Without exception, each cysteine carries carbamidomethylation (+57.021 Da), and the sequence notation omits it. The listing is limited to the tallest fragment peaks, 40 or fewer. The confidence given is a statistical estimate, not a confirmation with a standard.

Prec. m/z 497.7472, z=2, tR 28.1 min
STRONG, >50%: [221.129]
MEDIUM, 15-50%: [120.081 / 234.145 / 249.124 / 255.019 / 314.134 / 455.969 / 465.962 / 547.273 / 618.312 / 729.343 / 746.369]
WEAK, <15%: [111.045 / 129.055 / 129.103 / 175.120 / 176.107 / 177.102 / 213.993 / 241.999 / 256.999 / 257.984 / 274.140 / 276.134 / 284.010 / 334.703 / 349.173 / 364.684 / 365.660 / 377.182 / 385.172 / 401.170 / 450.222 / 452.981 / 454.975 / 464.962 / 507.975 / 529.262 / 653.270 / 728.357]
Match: TFQAPTDSK
Est. probability: 99%
Modifications: none | Formula: C43H67N11O16 | Mass error: +3.1 ppm | Matched intensity: 73% | From protein: MANSC domain-containing protein 1 (MANSC1, Q9H8J5) | Organism: Homo sapiens
What each peak is:
234.145: y2
349.173: y3
450.222: y4
547.273: y5
274.140: y5^2
618.312: y6
746.369: y7
249.124: b2
377.182: b3
129.103: y1-H2O
529.262: y5-H2O
728.357: y7-H2O
729.343: y7-NH3
364.684: y7-H2O^2
221.129: a2
276.134: int FQ
314.134: int PTD
385.172: int APTD
401.170: int PTDS
120.081: imm F

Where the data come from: The sample was sourced from Homo sapiens. Ion dissociation was performed by HCD.